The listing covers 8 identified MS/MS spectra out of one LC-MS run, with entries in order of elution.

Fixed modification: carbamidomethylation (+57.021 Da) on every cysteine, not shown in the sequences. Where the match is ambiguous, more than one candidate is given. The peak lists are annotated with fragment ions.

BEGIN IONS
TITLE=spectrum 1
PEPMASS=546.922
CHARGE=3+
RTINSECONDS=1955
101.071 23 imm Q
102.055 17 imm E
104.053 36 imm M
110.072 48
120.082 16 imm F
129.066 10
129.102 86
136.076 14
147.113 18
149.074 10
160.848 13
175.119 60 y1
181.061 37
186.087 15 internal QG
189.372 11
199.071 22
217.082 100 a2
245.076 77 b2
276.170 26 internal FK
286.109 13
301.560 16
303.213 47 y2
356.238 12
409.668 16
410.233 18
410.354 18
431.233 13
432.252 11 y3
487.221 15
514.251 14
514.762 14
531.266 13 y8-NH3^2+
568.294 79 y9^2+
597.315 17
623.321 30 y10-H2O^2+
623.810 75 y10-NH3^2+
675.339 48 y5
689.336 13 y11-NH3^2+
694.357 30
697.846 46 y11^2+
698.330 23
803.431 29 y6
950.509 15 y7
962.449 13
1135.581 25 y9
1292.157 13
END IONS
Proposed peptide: DEMQGQFKENEKR
Chance of being right: 99%
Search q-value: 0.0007

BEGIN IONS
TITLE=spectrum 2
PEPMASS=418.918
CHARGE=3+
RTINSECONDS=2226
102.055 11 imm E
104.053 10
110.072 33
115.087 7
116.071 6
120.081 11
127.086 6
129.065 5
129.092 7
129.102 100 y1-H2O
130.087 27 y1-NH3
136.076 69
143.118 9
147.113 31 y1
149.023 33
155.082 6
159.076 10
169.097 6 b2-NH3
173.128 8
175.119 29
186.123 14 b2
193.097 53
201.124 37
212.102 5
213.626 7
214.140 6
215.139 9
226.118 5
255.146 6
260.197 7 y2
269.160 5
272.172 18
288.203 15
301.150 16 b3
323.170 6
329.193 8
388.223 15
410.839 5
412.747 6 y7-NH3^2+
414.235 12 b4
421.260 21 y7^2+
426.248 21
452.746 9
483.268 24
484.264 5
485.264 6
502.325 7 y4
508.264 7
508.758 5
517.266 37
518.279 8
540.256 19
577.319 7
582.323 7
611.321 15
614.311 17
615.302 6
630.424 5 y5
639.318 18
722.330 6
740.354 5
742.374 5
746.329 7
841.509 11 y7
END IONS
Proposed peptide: GKDIPNKELLK
Chance of being right: 99%
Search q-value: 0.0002
Likely also present: GRDGPGVMGPGPR, charge 3, m/z 418.21; its peaks: y1 175.119, y2 272.172, y3 329.193, y4 426.248, y5 483.268, b6 540.256, y6 614.311, b7 639.318

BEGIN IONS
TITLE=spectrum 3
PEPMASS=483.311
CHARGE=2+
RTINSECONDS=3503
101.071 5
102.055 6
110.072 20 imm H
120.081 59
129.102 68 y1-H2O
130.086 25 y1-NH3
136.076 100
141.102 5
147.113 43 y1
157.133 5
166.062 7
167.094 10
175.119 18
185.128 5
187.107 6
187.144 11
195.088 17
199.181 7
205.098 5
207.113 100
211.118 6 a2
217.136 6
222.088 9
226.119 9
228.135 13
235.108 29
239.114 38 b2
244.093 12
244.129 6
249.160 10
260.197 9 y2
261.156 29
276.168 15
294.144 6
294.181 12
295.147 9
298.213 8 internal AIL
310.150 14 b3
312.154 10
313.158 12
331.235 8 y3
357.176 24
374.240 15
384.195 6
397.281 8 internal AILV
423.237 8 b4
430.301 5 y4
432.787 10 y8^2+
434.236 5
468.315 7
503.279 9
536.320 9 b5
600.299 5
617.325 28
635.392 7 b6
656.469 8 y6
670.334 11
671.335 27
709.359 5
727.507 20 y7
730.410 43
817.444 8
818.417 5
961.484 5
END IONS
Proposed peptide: THAILVALK
Chance of being right: 99%
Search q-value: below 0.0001

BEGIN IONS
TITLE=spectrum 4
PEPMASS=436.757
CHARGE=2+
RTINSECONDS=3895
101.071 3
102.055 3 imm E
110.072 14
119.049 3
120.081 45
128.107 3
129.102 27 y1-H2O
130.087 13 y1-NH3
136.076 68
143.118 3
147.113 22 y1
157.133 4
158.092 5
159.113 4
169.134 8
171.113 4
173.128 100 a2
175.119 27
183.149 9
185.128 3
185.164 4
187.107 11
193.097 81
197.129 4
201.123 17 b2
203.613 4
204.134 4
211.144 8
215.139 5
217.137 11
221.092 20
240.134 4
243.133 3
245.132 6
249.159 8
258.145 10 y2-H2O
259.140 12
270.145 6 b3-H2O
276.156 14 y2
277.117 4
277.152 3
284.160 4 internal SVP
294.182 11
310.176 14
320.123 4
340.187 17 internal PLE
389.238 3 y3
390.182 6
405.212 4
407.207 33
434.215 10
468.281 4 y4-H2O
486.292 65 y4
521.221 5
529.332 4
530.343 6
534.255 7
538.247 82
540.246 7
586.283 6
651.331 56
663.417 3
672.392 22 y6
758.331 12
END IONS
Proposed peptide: SISVPLEK
Chance of being right: 99%
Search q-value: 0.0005

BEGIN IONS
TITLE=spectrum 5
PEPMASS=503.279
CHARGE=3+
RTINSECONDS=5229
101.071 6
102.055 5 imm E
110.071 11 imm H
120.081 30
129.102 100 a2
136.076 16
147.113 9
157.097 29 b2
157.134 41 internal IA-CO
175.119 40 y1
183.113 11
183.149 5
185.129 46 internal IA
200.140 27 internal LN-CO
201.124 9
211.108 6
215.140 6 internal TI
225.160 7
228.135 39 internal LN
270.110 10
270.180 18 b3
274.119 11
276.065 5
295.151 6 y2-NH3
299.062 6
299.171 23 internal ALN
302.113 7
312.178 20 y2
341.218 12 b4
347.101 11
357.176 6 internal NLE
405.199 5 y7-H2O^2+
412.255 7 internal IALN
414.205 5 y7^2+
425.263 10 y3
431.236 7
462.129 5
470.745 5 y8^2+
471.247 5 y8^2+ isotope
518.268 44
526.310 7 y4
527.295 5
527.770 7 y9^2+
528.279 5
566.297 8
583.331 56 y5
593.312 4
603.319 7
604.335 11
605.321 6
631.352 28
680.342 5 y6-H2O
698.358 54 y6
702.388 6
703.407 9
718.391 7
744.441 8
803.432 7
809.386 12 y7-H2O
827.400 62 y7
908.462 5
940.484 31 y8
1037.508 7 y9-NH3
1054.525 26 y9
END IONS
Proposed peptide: GVIALNLEDGTIHR
Chance of being right: 99%
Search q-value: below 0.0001

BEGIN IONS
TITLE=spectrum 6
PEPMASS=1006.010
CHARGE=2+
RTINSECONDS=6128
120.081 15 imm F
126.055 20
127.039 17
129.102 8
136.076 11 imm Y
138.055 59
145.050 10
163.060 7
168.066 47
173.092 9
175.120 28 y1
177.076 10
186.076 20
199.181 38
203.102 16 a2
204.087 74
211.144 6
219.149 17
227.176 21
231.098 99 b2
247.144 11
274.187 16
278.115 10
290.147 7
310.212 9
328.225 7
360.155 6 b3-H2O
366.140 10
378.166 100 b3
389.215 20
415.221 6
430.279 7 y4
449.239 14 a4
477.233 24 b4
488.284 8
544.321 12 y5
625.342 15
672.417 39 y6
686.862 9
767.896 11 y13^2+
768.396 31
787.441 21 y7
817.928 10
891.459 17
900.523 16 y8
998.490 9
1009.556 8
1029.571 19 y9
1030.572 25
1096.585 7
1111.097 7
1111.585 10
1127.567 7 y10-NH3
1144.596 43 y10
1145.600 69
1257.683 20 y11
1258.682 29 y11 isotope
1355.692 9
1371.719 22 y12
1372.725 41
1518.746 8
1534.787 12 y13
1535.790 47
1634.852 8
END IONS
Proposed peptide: TEFVYNIDEIDKNAAIR
Chance of being right: 99%
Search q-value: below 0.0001

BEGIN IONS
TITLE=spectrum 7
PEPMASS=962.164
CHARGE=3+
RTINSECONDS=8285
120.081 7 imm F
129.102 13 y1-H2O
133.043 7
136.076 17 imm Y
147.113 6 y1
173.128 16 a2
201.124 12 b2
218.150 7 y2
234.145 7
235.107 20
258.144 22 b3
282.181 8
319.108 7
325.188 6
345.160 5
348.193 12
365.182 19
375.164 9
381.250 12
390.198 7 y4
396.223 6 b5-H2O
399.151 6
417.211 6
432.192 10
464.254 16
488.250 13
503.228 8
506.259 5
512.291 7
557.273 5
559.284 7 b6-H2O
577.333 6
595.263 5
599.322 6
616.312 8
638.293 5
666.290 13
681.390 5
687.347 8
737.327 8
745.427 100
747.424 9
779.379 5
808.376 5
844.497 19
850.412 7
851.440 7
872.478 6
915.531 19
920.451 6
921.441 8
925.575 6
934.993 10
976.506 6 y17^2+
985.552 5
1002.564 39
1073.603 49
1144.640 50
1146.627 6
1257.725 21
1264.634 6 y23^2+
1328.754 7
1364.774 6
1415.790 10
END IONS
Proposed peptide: SLGVGYAAVDNPIFFKENTNMLLGDAK
Chance of being right: 90%
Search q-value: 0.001
Likely also present: YALCSALAASAVPALVMSK, charge 2, m/z 962.00; its peaks: y2 234.145, b2 235.107, b3 348.193, y4 464.254, b6 666.290, y7 745.427, b7 779.379, y8 844.497, b8 850.412, y9 915.531, y10 1002.564, y11 1073.603, y12 1144.640, y13 1257.725, y14 1328.754, y15 1415.790

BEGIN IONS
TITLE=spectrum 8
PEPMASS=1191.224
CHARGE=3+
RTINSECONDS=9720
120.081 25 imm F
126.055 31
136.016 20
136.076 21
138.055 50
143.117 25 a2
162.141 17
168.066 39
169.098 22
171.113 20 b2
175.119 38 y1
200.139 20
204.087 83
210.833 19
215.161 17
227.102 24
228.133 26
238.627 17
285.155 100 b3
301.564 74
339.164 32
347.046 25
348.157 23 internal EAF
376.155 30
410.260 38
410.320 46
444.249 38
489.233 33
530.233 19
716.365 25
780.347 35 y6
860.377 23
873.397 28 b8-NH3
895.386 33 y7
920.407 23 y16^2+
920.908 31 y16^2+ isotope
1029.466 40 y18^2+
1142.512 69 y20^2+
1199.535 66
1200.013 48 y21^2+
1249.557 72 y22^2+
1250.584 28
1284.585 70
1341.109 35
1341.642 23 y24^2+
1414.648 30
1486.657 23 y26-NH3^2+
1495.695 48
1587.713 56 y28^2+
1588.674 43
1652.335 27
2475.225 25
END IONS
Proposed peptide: VANLGQCFIAVDPEAFGPGFSDRLDDLMNSCR
Chance of being right: 90%
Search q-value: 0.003

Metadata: Origin (species): Dreissena rostriformis bugensis. Proteins were cut into peptides with trypsin. Instrument for these spectra: Q Exactive HF-X.